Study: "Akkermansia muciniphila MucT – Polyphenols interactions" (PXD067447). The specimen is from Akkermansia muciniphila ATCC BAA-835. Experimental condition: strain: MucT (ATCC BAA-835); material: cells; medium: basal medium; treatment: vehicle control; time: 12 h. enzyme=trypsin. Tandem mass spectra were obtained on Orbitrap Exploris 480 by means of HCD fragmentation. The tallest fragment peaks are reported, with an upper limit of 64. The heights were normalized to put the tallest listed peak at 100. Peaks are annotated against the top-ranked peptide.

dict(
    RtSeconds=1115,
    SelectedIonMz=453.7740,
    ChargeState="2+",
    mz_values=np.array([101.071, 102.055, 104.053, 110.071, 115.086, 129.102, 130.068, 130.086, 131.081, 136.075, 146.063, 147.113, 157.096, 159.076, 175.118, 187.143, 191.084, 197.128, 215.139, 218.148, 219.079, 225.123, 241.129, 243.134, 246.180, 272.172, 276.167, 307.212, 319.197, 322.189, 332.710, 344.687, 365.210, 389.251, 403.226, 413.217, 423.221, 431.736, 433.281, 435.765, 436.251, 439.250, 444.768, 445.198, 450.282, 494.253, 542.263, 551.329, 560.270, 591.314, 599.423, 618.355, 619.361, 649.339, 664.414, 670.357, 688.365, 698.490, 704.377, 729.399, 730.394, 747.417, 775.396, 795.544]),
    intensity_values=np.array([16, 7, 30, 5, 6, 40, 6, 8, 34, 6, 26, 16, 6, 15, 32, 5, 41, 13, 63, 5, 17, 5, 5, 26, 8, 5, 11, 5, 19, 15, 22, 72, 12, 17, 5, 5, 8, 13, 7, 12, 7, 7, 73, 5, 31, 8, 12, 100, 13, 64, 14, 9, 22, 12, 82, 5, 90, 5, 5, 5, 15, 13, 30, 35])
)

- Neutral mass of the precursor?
  905.533 Da, calculated as (m/z − 1.00728) × 2.

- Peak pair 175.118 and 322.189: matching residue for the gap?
  The match is phenylalanine (F): gap 147.071, residue mass 147.068.

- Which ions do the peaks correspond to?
  m/z 551.329: y4
m/z 664.414: y5
m/z 444.768: precursor-H2O(2+)
m/z 215.139: a2
m/z 175.118: y1
m/z 450.282: y3
m/z 243.134: b2
m/z 332.710: y5(2+)
m/z 389.251: y6(2+)
m/z 322.189: y2
m/z 276.167: y4(2+)
m/z 102.055: a1
m/z 439.250: b4-H2O
m/z 225.123: b2-H2O

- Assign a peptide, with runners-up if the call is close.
  ELLTKFR
Probability correct: 0.99
Probable second peptide in the scan: MSPPAFEK, 2+, precursor 453.72. Ions: y1 147.113, b2 219.079, y3 423.221, y5 591.314, y6 688.365, y7 775.396